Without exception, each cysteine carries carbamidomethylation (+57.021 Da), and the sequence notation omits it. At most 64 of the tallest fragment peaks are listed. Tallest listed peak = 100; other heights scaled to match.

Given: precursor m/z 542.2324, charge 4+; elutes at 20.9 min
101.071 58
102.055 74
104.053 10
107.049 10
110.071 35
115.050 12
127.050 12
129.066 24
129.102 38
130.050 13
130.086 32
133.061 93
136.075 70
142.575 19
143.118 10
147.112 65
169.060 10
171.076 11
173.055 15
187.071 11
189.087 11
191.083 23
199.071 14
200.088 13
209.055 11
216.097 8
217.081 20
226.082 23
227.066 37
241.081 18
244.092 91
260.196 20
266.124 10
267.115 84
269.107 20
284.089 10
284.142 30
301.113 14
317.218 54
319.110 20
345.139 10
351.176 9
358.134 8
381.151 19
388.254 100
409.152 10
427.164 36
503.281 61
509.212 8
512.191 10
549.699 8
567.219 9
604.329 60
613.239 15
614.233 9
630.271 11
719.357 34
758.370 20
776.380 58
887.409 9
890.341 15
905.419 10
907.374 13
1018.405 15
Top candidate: DQGGYTMHQDQEGDTDAGLK [99%]
PTMs: none | Calculated mass: 2164.8967 Da | Mass error: +1.7 ppm | Backbone bonds with an ion: 15 of 19 | Protein's organism: Homo sapiens | Measured neutral mass: 2164.900 Da
Peak assignments: 147.112 y1, 260.196 y2, 317.218 y3, 388.254 y4, 503.281 y5, 604.329 y6, 719.357 y7, 776.380 y8, 905.419 y9, 244.092 b2, 301.113 b3, 358.134 b4, 890.341 b8, 1018.405 b9, 567.219 b10^2, 129.102 y1-H2O, 130.086 y1-NH3, 351.176 y7-H2O^2, 758.370 y8-H2O, 887.409 y9-H2O, 630.271 y12-NH3^2, 226.082 b2-H2O, 227.066 b2-NH3, 284.089 b3-NH3, 216.097 a2, 115.050 internal GG, 129.066 internal AG, 169.060 internal EG-H2O, 173.055 internal GD, 187.071 internal EG, 189.087 internal DT-CO, 199.071 internal DT-H2O, 217.081 internal DT, 266.124 internal HQ, 269.107 internal MH, 345.139 internal TDAG, 381.151 internal HQD, 509.212 internal HQDQ, 512.191 internal MHQD, 101.071 Imm-Q, 102.055 Imm-E, 104.053 Imm-M, 110.071 Imm-H, 136.075 Imm-Y

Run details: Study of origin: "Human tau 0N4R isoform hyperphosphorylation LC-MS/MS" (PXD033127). The sample analysed here came from Homo sapiens. The sample: material: recombinant tau 0N4R protein; genotype: wild type tau; treatment: PKA then SAPK4 phosphorylation. Enzyme used for proteolysis: trypsin. Which instrument? Q Exactive.